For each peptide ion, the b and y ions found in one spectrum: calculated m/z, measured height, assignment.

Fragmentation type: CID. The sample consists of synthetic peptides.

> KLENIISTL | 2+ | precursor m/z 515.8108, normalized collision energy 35
233.1496|3% <y_2>
242.1863|11% <b_2>
243.1396|15% <b_4²⁺>
320.1816|1% <y_3>
356.2236|5% <b_6²⁺>
371.2289|5% <b_3>
399.7396|5% <b_7²⁺>
433.2657|3% <y_4>
450.2635|100% <b_8²⁺>
485.2718|8% <b_4>
598.3559|1% <b_5>
660.3926|2% <y_6>
711.4399|1% <b_6>
789.4352|22% <y_7>
798.4720|1% <b_7>
899.5197|38% <b_8>
902.5193|18% <y_8>

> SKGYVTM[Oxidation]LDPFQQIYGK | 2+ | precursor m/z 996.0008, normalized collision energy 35
367.1976|9% <y_3>
436.2191|2% <b_4>
480.2816|4% <y_4>
506.2444|1% <b_9²⁺>
535.2875|8% <b_5>
548.2771|1% <y_9²⁺>
554.7708|1% <b_10²⁺>
608.3402|4% <y_5>
628.3050|1% <b_11²⁺>
636.3351|4% <b_6>
678.3369|1% <y_11²⁺>
692.3343|1% <b_12²⁺>
736.3988|4% <y_6>
756.3636|3% <b_13²⁺>
778.3949|2% <y_13²⁺>
783.3705|4% <b_7>
812.9056|3% <b_14²⁺>
883.4672|2% <y_7>
888.4373|3% <y_15²⁺>
894.4373|5% <b_15²⁺>
896.4546|11% <b_8>
922.9480|2% <b_16²⁺>
952.4847|4% <y_16²⁺>
980.5200|100% <y_8>
1011.4816|49% <b_9>
1095.5470|27% <y_9>
1108.5343|1% <b_10>
1208.6310|14% <y_10>
1255.6028|4% <b_11>
1355.6664|9% <y_11>
1383.6613|6% <b_12>
1456.7141|21% <y_12>
1511.7198|4% <b_13>
1555.7825|7% <y_13>
1624.8040|10% <b_14>
1718.8458|1% <y_14>
1775.8673|4% <y_15>
1787.8673|4% <b_15>
1844.8888|1% <b_16>

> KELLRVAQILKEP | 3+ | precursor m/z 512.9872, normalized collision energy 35
186.1181|1% <b_3²⁺>
187.1077|1% <y_3²⁺>
245.1132|2% <y_2>
258.1448|1% <b_2>
300.1918|1% <y_5²⁺>
320.7107|1% <b_5²⁺>
364.2211|1% <y_6²⁺>
370.2449|2% <b_6²⁺>
371.2289|2% <b_3>
373.2082|1% <y_3>
405.7634|2% <b_7²⁺>
449.2738|3% <y_8²⁺>
469.7927|8% <b_8²⁺>
484.3130|9% <b_4>
486.2922|5% <y_4>
526.3348|3% <b_9²⁺>
527.3244|3% <y_9²⁺>
582.8768|16% <b_10²⁺>
583.8664|5% <y_10²⁺>
599.3763|3% <y_5>
640.4084|7% <y_11²⁺>
640.4141|7% <b_5>
646.9243|9% <b_11²⁺>
704.9297|20% <y_12²⁺>
711.4456|100% <b_12²⁺>
727.4349|2% <y_6>
739.4825|1% <b_6>
798.4720|2% <y_7>
810.5196|1% <b_7>
897.5404|3% <y_8>
938.5782|1% <b_8>
1051.6622|1% <b_9>
1053.6415|1% <y_9>
1164.7463|1% <b_10>
1166.7256|1% <y_10>

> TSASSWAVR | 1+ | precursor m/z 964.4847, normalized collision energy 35
274.1874|11% <y_2>
345.2245|34% <y_3>
347.1561|13% <b_4>
434.1881|8% <b_5>
531.3038|100% <y_4>
618.3358|65% <y_5>
620.2675|22% <b_6>
691.3046|37% <b_7>
705.3679|44% <y_6>
776.4050|76% <y_7>
790.3730|27% <b_8>
863.4370|46% <y_8>

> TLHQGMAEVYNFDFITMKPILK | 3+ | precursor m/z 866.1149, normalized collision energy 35
260.1969|1% <y_2>
269.1426|1% <b_5²⁺>
352.1979|11% <b_3>
365.2382|1% <y_6²⁺>
370.1814|1% <b_7²⁺>
373.2809|1% <y_3>
415.7621|4% <y_7²⁺>
434.7027|1% <b_8²⁺>
470.3337|25% <y_4>
472.3041|4% <y_8²⁺>
480.2565|9% <b_4>
484.2369|1% <b_9²⁺>
537.2780|3% <b_5>
545.8383|13% <y_9²⁺>
598.4286|12% <y_5>
603.3517|4% <y_10²⁺>
622.7900|2% <b_11²⁺>
668.3185|9% <b_6>
676.8860|5% <y_11²⁺>
696.3243|6% <b_12²⁺>
729.4691|15% <y_6>
733.9074|5% <y_12²⁺>
739.3556|6% <b_7>
753.8377|11% <b_13²⁺>
815.4391|16% <y_13²⁺>
827.3719|11% <b_14²⁺>
830.5168|50% <y_7>
868.3982|2% <b_8>
883.9140|3% <b_15²⁺>
929.4946|12% <y_15²⁺>
934.4378|5% <b_16²⁺>
943.6009|20% <y_8>
965.0132|27% <y_16²⁺>
967.4666|17% <b_9>
999.9581|3% <b_17²⁺>
1059.0442|100% <y_18²⁺>
1064.0055|1% <b_18²⁺>
1090.6693|13% <y_9>
1112.5319|2% <b_19²⁺>
1123.0734|58% <y_19²⁺>
1130.5299|9% <b_10>
1169.0740|5% <b_20²⁺>
1205.6963|16% <y_10>
1225.6160|13% <b_21²⁺>
1244.5729|6% <b_11>
1352.7646|4% <y_11>
1391.6412|2% <b_12>
1466.8076|4% <y_12>
1506.6682|6% <b_13>
1629.8710|2% <y_13>
1653.7366|2% <b_14>
1728.9393|1% <y_14>
1766.8207|4% <b_15>
1857.9819|1% <y_15>
1867.8683|1% <b_16>
1998.9088|1% <b_17>

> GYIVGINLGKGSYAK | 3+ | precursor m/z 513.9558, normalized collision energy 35
147.1128|1% <y_1>
191.1103|1% <y_3²⁺>
218.1499|1% <y_2>
221.0921|12% <b_2>
263.1370|1% <y_5²⁺>
327.1845|1% <y_6²⁺>
334.1761|20% <b_3>
355.6952|1% <y_7²⁺>
381.2133|1% <y_3>
412.2372|1% <y_8²⁺>
433.2445|15% <b_4>
468.2453|1% <y_4>
469.2587|3% <y_9²⁺>
490.2660|3% <b_5>
508.3004|3% <b_10²⁺>
525.2667|1% <y_5>
525.8007|10% <y_10²⁺>
536.8111|1% <b_11²⁺>
554.3115|51% <y_11²⁺>
580.3271|1% <b_12²⁺>
603.8457|100% <y_12²⁺>
660.3877|81% <y_13²⁺>
697.3774|1% <b_14²⁺>
710.3832|1% <y_7>
717.3930|1% <b_7>
823.4672|1% <y_8>
830.4771|1% <b_8>
887.4985|1% <b_9>
937.5101|1% <y_9>
1015.5935|1% <b_10>

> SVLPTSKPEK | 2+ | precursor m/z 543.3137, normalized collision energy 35
187.1077|16% <b_2>
276.1554|1% <y_2>
300.1918|11% <b_3>
345.1951|1% <y_6²⁺>
357.2133|1% <b_7²⁺>
373.2082|5% <y_3>
393.7214|49% <y_7²⁺>
397.2445|1% <b_4>
405.7396|1% <b_8²⁺>
450.2635|77% <y_8²⁺>
470.2609|2% <b_9²⁺>
498.2922|2% <b_5>
499.7977|2% <y_9²⁺>
501.3031|3% <y_4>
585.3243|1% <b_6>
588.3351|4% <y_5>
689.3828|6% <y_6>
713.4192|1% <b_7>
786.4356|100% <y_7>
810.4720|1% <b_8>
899.5197|10% <y_8>
939.5146|4% <b_9>

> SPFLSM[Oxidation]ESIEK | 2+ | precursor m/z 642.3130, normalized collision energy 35
185.0921|1% <b_2>
276.1554|4% <y_2>
303.1607|1% <y_5²⁺>
332.1605|28% <b_3>
389.2395|4% <y_3>
420.1944|1% <y_7²⁺>
445.2445|18% <b_4>
476.2715|13% <y_4>
476.7364|13% <y_8²⁺>
532.2766|5% <b_5>
550.2706|37% <y_9²⁺>
598.7970|23% <y_10²⁺>
605.3141|9% <y_5>
679.3120|2% <b_6>
752.3495|14% <y_6>
808.3546|7% <b_7>
839.3815|100% <y_7>
895.3866|3% <b_8>
952.4656|36% <y_8>
1008.4706|5% <b_9>
1099.5339|24% <y_9>
1137.5133|8% <b_10>
1196.5868|1% <y_10>

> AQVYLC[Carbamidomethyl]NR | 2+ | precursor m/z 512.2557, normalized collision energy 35
175.1190|1% <y_1>
200.1030|49% <b_2>
289.1619|4% <y_2>
299.1714|38% <b_3>
363.1736|1% <y_5²⁺>
412.7078|7% <y_6²⁺>
449.1925|28% <y_3>
462.2347|12% <b_4>
476.7371|4% <y_7²⁺>
562.2766|30% <y_4>
575.3188|14% <b_5>
725.3399|96% <y_5>
735.3494|4% <b_6>
824.4083|100% <y_6>
849.3923|2% <b_7>
952.4669|1% <y_7>

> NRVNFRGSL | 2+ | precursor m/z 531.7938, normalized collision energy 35
219.1339|7% <y_2>
242.6350|1% <b_4²⁺>
271.1513|20% <b_2>
276.1554|3% <y_3>
316.1692|1% <b_5²⁺>
347.1876|1% <y_6²⁺>
370.2197|8% <b_3>
394.2197|76% <b_6²⁺>
422.7305|18% <b_7²⁺>
432.2565|31% <y_4>
466.2465|100% <b_8²⁺>
474.7723|10% <y_8²⁺>
484.2627|22% <b_4>
579.3250|13% <y_5>
631.3311|17% <b_5>
693.3679|44% <y_6>
787.4322|1% <b_6>
792.4363|65% <y_7>
844.4537|1% <b_7>
931.4857|3% <b_8>
948.5374|1% <y_8>

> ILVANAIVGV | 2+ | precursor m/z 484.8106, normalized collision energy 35
175.1077|42% <y_2>
227.1754|7% <b_2>
274.1761|41% <y_3>
326.2438|7% <b_3>
387.2602|23% <y_4>
397.2809|20% <b_4>
458.2973|30% <y_5>
511.3239|39% <b_5>
572.3402|8% <y_6>
582.3610|23% <b_6>
643.3774|10% <y_7>
695.4450|56% <b_7>
742.4457|7% <y_8>
794.5134|100% <b_8>
851.5349|29% <b_9>
855.5298|2% <y_9>

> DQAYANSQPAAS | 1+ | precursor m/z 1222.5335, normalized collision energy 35
345.1768|2% <y_4>
473.2354|3% <y_5>
478.1932|6% <b_4>
549.2303|9% <b_5>
560.2675|3% <y_6>
663.2733|11% <b_6>
674.3104|8% <y_7>
745.3475|13% <y_8>
750.3053|12% <b_7>
878.3639|95% <b_8>
908.4108|15% <y_9>
975.4166|5% <b_9>
979.4479|9% <y_10>
1046.4537|18% <b_10>
1107.5065|5% <y_11>
1117.4908|100% <b_11>

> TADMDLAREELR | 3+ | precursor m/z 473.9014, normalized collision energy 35
173.0921|6% <b_2>
175.1190|1% <y_1>
209.1264|1% <y_3²⁺>
288.1190|3% <b_3>
288.2030|3% <y_2>
351.6983|1% <y_5²⁺>
387.2169|2% <y_6²⁺>
417.2456|1% <y_3>
419.1595|1% <b_4>
443.7589|3% <y_7²⁺>
501.2724|4% <y_8²⁺>
502.2293|1% <b_9²⁺>
534.1865|1% <b_5>
546.2882|1% <y_4>
566.7506|10% <b_10²⁺>
566.7926|10% <y_9²⁺>
623.2926|1% <b_11²⁺>
624.3061|100% <y_10²⁺>
647.2705|1% <b_6>
659.8246|9% <y_11²⁺>
702.3893|1% <y_5>
718.3076|1% <b_7>
773.4265|1% <y_6>
874.4088|1% <b_8>
886.5105|1% <y_7>
1001.5374|1% <y_8>
1003.4513|1% <b_9>
1132.4939|1% <b_10>
1132.5779|1% <y_9>